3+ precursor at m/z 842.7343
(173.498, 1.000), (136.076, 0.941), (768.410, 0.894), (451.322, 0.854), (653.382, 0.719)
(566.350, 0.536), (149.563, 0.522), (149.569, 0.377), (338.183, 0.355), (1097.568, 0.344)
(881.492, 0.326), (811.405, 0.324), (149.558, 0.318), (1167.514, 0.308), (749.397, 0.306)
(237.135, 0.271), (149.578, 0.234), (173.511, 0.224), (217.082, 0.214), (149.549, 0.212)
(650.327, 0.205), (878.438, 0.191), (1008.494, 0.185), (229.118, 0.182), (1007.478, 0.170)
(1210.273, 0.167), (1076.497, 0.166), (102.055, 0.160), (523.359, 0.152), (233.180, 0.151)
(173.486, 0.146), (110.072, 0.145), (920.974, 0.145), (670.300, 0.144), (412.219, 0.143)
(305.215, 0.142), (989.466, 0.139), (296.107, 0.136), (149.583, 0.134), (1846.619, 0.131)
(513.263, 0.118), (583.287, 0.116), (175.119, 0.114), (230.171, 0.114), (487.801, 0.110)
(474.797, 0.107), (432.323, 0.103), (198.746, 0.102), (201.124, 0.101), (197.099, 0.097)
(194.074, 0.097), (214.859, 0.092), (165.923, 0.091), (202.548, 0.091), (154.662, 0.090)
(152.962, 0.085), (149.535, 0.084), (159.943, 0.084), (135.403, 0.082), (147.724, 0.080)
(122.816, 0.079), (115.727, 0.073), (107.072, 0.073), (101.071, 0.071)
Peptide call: VHTPSGAVEEC[+57.0215]YVSELDSDK[+304.2071] (secure, 99%)
Mods: carbamidomethylation on C11 and a TMTpro tag on K20; Molecular formula: C101[13C]7H169N25[15N]2O40S; Mass error: -4.2 ppm; Intensity explained: 52%; Backbone bonds with an ion: 13 of 19; Observed mass: 2525.181 Da; Stretches of unproven order: V1-H2, P4-A7, Y12-V13, S14-E15
Ion assignments: 136.076 is Imm-Y; 768.410 is y4; 451.322 is y1; 653.382 is y3; 566.350 is y2; 338.183 is b3; 1097.568 is y7; 881.492 is y5; 1167.514 is b11; 749.397 is b8; 237.135 is b2; 217.082 is internal-SE; 650.327 is b7; 878.438 is b9; 229.118 is internal-VE; 1007.478 is b10; 102.055 is Imm-E; 110.072 is Imm-H; 412.219 is internal-PSGAV; 305.215 is intact tag; 989.466 is b10-H2O; 201.124 is internal-VE-CO

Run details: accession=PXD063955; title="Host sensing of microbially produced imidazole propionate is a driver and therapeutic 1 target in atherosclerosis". The sample comes from Mus musculus. Proteins were cut into peptides with trypsin. Mass spectrometer Orbitrap Fusion, fragmentation HCD.